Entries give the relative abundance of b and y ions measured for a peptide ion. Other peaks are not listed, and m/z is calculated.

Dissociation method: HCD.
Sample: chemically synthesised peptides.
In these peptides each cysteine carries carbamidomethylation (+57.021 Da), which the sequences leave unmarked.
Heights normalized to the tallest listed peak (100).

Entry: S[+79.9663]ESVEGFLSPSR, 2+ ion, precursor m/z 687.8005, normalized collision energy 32
175.119	9	y1
262.151	2	y2
297.048	12	b2
359.204	30	y3
384.080	12	b3
446.236	45	y4
559.320	31	y5
706.388	17	y6
763.410	76	y7
892.452	100	y8
991.521	25	y9
1078.553	13	y10

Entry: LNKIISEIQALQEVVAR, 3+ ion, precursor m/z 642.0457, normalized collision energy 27
175.119	8	y1
228.134	4	b2
246.156	18	y2
345.224	23	y3
351.201	8	y6^2
356.229	7	b3
399.740	5	b7^2
407.743	8	y7^2
443.261	3	y8^2
444.293	31	y4
456.282	6	b8^2
469.313	12	b4
507.291	6	y9^2
520.311	20	b9^2
555.830	21	b10^2
563.833	4	y10^2
573.336	60	y5
582.397	24	b5
612.372	3	b11^2
669.429	4	b6
671.870	1	y12^2
676.401	2	b12^2
701.394	100	y6
740.922	4	b13^2
798.472	28	b7
814.478	43	y7
849.001	2	y15^2
885.515	48	y8
911.556	16	b8
1013.574	17	y9
1039.615	7	b9
1110.652	19	b10
1126.658	1	y10
1223.736	5	b11

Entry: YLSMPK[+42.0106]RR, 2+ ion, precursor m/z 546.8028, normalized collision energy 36
175.119	93	y1
277.155	100	b2
299.693	29	y4^2
364.187	79	b3
365.213	23	y5^2
408.729	45	y6^2
465.271	40	y7^2
598.378	46	y4
729.419	6	y5
816.451	53	y6
918.487	27	b7
929.535	15	y7